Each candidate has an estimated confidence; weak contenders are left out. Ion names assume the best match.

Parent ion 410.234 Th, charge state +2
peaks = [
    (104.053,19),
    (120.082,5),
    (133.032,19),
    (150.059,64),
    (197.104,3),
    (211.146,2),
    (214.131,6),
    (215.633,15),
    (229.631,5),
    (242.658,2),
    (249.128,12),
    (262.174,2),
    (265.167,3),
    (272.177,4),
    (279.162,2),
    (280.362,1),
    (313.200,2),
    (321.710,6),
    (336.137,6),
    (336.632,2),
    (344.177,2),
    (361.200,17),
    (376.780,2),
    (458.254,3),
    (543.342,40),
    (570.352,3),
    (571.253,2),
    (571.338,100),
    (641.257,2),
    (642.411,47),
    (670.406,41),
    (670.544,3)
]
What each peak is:
150.059 → y1
249.128 → y2
214.131 → b2
361.200 → b3
458.254 → b4
229.631 → b4++
571.338 → b5
670.406 → b6
197.104 → b2-NH3
344.177 → b3-NH3
543.342 → a5
642.411 → a6
211.146 → int PL
104.053 → M immonium
120.082 → F immonium
Putative peptide: GRFPLVM
Est. probability: 0.98
Mods: none | Formula: C38H62N10O8S | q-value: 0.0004 | Termini: one end was not made by the enzyme

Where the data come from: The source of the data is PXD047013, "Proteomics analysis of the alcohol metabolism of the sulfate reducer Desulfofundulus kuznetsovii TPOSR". Organism: Desulfofundulus sp. TPOSR. Recorded for this sample: strain: TPOSR (DSM 110707); genome: GCF_011393055.1; material: cells; treatment: methanol (20 mM) as electron donor; time: mid-exponential phase. The proteins had been digested by trypsin. Spectra from Orbitrap Exploris 480, fragmentation method HCD.